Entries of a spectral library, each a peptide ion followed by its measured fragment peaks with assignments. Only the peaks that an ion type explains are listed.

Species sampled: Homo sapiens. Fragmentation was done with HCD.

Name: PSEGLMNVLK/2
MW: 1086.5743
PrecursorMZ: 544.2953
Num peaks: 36
102.055 7 Imm-E
104.053 4 Imm-M
129.103 27 y1-H2O
130.087 18 y1-NH3
147.113 38 y1
157.097 57 a2
159.077 2 int(EG-CO)
167.082 17 b2-H2O
185.092 45 b2
185.165 44 int(VL-CO)
187.072 2 int(EG)
213.160 31 int(VL)
217.082 5 int(SE)
242.187 2 y2-H2O
246.090 9 int(MN)
260.198 21 y2
274.103 7 int(SEG)
296.124 17 b3-H2O
300.156 4 int(EGL)
314.134 9 b3
345.158 6 int(MNV)
359.266 7 y3
371.157 6 b4
387.188 3 int(SEGL)
473.308 14 y4
484.240 8 b5
604.350 17 y5
712.295 10 b7-NH3
717.430 6 y6
729.321 13 b7
774.455 40 y7
810.375 2 b8-H2O
828.390 16 b8
903.497 44 y8
972.513 7 y9-H2O
990.530 100 y9
Confidence in the match: 0.99

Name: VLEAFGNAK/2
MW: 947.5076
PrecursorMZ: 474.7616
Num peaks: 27
72.081 84 Imm-V
84.045 9 Imm-E-H2O
84.081 4 Imm-K-NH3
86.097 100 Imm-L/I
87.056 3 Imm-N
102.056 4 Imm-E
120.081 29 Imm-F
129.102 5 y1-H2O
130.086 4 y1-NH3
147.113 4 y1
185.165 86 a2
201.123 2 y2-NH3
213.160 33 b2
215.139 3 int(LE-CO)
218.150 4 y2
243.134 5 int(LE)
319.138 4 int(FGN)
332.194 3 y3
342.204 3 b3
372.187 4 y4-NH3
389.212 16 y4
390.175 3 int(AFGN)
536.283 20 y5
607.322 28 y6
718.353 10 y7-H2O
736.364 45 y7
849.439 10 y8
Confidence in the match: 0.99

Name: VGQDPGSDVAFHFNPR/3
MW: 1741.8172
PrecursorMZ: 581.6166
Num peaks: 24
101.072 29 Imm-Q
110.072 10 Imm-H
120.081 13 Imm-F
129.103 16 a2
157.098 17 b2
175.120 12 y1
242.114 7 int(PGS)
272.173 19 y2
285.157 13 b3
301.116 21 int(GQD)
357.142 29 int(DPGS)
386.216 16 y3
400.184 15 b4
456.208 8 int(PGSDV)
494.263 8 y8++
533.285 27 y4
595.292 8 y10++
623.804 15 y11++
670.344 33 y5
672.331 100 y12++
729.844 13 y13++
817.412 25 y6
888.451 32 y7
987.524 15 y8
Confidence in the match: 0.99